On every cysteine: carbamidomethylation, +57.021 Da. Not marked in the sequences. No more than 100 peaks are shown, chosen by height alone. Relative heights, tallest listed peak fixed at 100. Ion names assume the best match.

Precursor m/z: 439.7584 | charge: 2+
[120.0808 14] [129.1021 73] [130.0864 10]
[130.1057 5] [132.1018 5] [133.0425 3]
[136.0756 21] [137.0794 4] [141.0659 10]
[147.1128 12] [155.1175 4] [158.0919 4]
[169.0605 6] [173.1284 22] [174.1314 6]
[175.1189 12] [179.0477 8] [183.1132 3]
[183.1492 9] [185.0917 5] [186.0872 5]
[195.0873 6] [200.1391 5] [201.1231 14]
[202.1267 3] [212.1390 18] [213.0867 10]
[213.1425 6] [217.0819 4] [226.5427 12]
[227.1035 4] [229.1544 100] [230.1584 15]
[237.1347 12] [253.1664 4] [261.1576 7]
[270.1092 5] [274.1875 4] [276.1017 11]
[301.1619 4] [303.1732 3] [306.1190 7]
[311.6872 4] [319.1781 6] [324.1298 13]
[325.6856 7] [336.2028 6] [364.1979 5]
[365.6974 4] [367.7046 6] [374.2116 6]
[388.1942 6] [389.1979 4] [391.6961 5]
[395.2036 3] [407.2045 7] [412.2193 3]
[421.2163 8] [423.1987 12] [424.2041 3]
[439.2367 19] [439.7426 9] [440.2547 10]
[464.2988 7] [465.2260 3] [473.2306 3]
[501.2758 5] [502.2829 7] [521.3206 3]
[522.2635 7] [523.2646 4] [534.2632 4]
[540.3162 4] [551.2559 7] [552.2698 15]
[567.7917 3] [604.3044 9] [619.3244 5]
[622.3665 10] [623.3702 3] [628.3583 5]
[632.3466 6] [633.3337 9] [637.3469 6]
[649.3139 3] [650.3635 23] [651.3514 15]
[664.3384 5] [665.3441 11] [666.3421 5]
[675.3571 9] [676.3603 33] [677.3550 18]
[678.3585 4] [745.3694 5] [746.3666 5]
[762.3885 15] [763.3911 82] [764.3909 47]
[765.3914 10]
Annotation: [(132.1018, "y1"), (229.1544, "y2"), (651.3514, "y6"), (464.2988, "b4"), (521.3206, "b5"), (650.3635, "b6"), (325.6856, "b6 2+"), (374.2116, "b7 2+"), (534.2632, "y5-H2O"), (632.3466, "b6-H2O"), (633.3337, "b6-NH3"), (365.6974, "b7-NH3 2+"), (622.3665, "a6"), (306.1190, "HGE-H2O internal"), (324.1298, "HGE internal"), (336.2028, "VVH internal"), (423.1987, "VHGE internal"), (230.1584, "y2 isotope"), (424.2041, "VHGE internal isotope"), (623.3702, "a6 isotope")]
What it could be:
#1 KVVHGEPL: 98%
Modified residues: none; Chemical formula: C40H67N11O11; Share of listed intensity explained: 25%; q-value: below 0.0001; Protein match: Methionine--tRNA ligase (metG, H9UC66); Position in protein: 496-503; Species: Fervidobacterium pennivorans; Termini: one end was not made by the enzyme; Order not shown by the fragments: K1-V2, V3-H4

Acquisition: Species: Fervidobacterium pennivorans DSM 9078. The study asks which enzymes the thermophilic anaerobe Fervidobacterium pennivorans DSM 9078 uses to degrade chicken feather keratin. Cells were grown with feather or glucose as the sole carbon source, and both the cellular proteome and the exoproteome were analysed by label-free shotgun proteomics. Sample conditions: strain: DSM 9078; genome: CP003260. Protein cleavage by trypsin. Instrument | Orbitrap Exploris 480.